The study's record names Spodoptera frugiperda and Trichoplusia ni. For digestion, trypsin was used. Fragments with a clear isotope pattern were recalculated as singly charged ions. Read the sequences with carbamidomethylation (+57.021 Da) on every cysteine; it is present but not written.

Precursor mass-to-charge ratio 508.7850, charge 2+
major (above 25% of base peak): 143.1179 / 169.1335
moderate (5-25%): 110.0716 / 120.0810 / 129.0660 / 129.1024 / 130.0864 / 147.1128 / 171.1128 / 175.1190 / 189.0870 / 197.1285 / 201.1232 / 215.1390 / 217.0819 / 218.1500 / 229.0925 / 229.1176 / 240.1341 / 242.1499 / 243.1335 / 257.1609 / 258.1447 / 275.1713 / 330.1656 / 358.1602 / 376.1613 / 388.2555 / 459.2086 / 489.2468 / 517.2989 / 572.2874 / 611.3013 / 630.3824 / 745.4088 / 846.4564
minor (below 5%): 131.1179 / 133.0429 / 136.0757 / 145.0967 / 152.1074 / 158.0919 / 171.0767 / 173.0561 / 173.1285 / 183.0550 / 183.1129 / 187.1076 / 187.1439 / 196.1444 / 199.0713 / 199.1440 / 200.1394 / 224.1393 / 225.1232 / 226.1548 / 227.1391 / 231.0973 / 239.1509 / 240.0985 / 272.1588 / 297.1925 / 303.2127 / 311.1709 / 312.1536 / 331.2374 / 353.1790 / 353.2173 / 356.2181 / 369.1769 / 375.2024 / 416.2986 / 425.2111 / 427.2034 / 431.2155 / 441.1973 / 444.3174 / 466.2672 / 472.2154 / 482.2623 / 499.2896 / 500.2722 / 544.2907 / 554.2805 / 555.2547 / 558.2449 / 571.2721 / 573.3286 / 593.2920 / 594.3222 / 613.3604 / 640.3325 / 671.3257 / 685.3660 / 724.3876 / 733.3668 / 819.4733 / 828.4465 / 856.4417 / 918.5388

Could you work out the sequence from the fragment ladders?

Precursor at m/z 508.7850 and 2+, hence neutral mass 1015.555 Da.

We read the y series from the C-terminus, starting from water plus a proton (19.018):
y1 147.1128: +128.0950 = K
y2 275.1713: +128.0585 = Q
y3 388.2555: +113.0842 = L/I
y4 517.2989: +129.0434 = E
y5 630.3824: +113.0835 = L/I
y6 745.4088: +115.0264 = D
y7 846.4564: +101.0476 = T
Final y -> MH+: 170.11 = a gap, perhaps A + V, or G + L/I

b ladder (N-terminus first), start = proton (1.007):
b2 171.1128: +170.1055 = a gap, perhaps A + V, or G + L/I
b3 272.1588: +101.0460 = T
b5 500.2722: +228.1134 = a gap, perhaps D + L/I, or E + V

Reading, N- to C-terminus: (170.1055 Da)TDLELQK (unresolved stretches are given as masses). Each L may be isoleucine.

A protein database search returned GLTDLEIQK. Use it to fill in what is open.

170.1055 Da is GL, whose residues add up to 170.106.
Peptide mass: 1015.555 Da (calculated).

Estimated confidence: firm, 99%
Peak assignments: 129.1024 is y1-H2O, 130.0864 is y1-NH3, 143.1179 is a2, 147.1128 is y1, 171.1128 is b2, 187.1439 is internal LT-CO, 189.0870 is internal TD-CO, 197.1285 is internal LT-H2O, 199.0713 is internal TD-H2O, 201.1232 is internal DL-CO, 215.1390 is internal LT, 217.0819 is internal TD, 225.1232 is internal LE-H2O, 229.1176 is internal DL, 242.1499 is internal IQ, 243.1335 is internal LE, 257.1609 is y2-H2O, 258.1447 is y2-NH3, 272.1588 is b3, 275.1713 is y2, 312.1536 is internal LTD-H2O, 330.1656 is internal LTD, 356.2181 is internal LEI, 358.1602 is internal DLE, 369.1769 is b4-H2O, 388.2555 is y3, 459.2086 is internal TDLE, 482.2623 is b5-H2O, 499.2896 is y4-H2O, 500.2722 is b5, 517.2989 is y4, 611.3013 is b6-H2O, 613.3604 is y5-NH3, 630.3824 is y5, 724.3876 is b7-H2O, 745.4088 is y6, 828.4465 is y7-H2O, 846.4564 is y7